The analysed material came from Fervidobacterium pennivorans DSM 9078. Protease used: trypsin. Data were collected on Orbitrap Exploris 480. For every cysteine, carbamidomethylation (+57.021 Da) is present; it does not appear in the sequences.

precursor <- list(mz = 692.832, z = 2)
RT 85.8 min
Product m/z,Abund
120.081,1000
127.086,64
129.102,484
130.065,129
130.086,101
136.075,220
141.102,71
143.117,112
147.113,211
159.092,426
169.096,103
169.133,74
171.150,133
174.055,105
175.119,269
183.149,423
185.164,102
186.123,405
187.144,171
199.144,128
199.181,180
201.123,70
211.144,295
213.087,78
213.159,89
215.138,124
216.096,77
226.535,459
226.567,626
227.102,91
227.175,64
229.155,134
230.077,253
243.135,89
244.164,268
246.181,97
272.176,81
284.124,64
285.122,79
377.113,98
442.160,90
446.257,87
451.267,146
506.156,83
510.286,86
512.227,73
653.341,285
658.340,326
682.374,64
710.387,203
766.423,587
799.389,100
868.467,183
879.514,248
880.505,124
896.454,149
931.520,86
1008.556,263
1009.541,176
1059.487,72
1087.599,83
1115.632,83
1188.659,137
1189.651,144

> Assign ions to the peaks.
766.423: y_5 | 159.092: Imm-W | 653.341: y_4 | 175.119: y_1 | 1008.556: y_7 | 230.077: b_3 | 879.514: y_6 | 136.075: Imm-Y | 451.267: y_3 | 377.113: b_4 | 442.160: b_5-CH4SO | 506.156: b_5

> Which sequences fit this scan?
DGGM[Oxidation]EIIW[Oxidation]YLR
Confidence: good, 90%

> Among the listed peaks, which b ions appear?
b3, b4 and b5.

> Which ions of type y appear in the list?
y1, y3, y4, y5, y6 and y7.

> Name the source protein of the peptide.
ABC-type dipeptide transport system, periplasmic component (Ferpe_1837, H9UEE5), residues 95 to 105.

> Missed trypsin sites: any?
Zero missed sites.